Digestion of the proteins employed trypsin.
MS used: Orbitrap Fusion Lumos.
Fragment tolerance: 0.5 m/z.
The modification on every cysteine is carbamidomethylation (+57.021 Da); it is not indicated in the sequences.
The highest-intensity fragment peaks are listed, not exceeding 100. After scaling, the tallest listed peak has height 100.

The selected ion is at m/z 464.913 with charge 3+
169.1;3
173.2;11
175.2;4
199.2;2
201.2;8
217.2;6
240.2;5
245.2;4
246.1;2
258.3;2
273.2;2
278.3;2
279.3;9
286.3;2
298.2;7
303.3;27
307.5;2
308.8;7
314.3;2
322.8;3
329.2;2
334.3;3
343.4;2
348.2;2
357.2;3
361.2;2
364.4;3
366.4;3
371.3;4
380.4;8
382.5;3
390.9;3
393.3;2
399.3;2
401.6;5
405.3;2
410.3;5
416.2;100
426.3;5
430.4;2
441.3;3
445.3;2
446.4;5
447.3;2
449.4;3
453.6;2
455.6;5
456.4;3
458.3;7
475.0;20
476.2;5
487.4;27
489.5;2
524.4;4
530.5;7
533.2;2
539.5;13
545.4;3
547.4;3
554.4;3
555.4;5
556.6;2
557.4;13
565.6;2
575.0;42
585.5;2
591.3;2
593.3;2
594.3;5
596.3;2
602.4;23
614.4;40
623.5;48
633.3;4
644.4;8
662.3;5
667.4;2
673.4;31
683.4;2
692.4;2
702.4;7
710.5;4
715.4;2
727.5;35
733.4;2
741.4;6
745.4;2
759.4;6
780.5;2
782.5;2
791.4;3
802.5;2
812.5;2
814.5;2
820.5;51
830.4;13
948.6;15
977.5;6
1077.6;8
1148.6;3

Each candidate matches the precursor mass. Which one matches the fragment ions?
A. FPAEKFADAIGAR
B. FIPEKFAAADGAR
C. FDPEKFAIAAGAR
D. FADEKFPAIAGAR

Final answer: A, FPAEKFADAIGAR. Matched b and y ions stand at 23 for A, 9 for B, 13 for C and 13 for D.

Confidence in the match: 99%
Annotated peaks: 175.2 (y1); 217.2 (a2); 245.2 (b2); 298.2 (b3-H2O); 303.3 (y3); 416.2 (y4); 445.3 (b4); 475.0 (y9++); 487.4 (y5); 539.5 (y10++); 555.4 (b5-H2O); 575.0 (y11++); 602.4 (y6); 614.4 (y12-H2O++); 623.5 (y12++); 673.4 (y7); 702.4 (b6-H2O); 791.4 (b7); 820.5 (y8); 948.6 (y9); 977.5 (b9); 1077.6 (y10); 1148.6 (y11)